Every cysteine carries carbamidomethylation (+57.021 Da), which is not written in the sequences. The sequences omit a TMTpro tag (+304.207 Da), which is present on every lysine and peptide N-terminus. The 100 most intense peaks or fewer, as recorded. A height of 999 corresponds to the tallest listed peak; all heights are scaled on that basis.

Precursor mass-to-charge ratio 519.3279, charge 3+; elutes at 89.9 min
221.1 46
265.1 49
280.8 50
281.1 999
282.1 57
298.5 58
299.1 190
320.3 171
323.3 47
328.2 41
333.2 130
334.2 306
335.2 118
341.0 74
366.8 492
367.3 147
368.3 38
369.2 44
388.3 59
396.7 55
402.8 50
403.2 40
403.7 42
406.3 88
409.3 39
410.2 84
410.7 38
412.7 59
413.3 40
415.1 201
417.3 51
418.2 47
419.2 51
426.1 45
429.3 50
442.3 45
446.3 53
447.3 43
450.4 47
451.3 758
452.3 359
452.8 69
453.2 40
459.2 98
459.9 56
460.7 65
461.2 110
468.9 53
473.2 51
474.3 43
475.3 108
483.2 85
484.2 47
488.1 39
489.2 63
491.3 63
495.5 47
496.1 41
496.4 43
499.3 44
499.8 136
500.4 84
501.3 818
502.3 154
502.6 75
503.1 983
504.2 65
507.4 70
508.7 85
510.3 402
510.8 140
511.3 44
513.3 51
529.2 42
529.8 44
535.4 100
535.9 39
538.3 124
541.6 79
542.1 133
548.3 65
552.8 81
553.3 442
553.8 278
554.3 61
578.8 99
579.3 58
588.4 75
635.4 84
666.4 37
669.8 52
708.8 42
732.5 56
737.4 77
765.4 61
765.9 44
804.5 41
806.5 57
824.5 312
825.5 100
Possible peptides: {"TLFASPLAK": "98%"}
PTMs: only the fixed ones
Chemical formula: C61[13C]14H124N12[15N]4O18
Error: -0.8 ppm
Intensity explained: 29%
Bond coverage: 6 of 8
Taxon: Homo sapiens
Neutral mass: 1554.962 Da
Order not fixed by the main ion series: L2-F3, L7-A8
Peak labels:
m/z 451.3: y1
m/z 635.4: y3
m/z 732.5: y4
m/z 366.8: y4(2+)
m/z 410.2: y5(2+)
m/z 406.3: b1
m/z 666.4: b3
m/z 737.4: b4
m/z 824.5: b5
m/z 461.2: b6(2+)
m/z 553.3: b8(2+)
m/z 501.3: b2-H2O
m/z 502.3: b2-H2O iso1
m/z 825.5: b5 iso1

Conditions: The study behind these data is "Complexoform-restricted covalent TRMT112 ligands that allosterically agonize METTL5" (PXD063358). The sample comes from Homo sapiens. Sample details: strain: Ramos; material: cells; extract: streptavidin enrichment of probe-labelled proteins (protein-directed ABPP); method: TMT multiplex, MS3, Orbitrap; multiplexed conditions: DMSO or competitors FWG-1A, FWG-1B, FWG-2A, FWG-2B (50 µM, 3 h) followed by alkyne probes FWG-3A, FWG-3B, FWG-4A, FWG-4B (10 µM, 1 h); fraction: 01. Digestion: trypsin. Fragmentation: CID. Fragment tolerance: 0.5 m/z.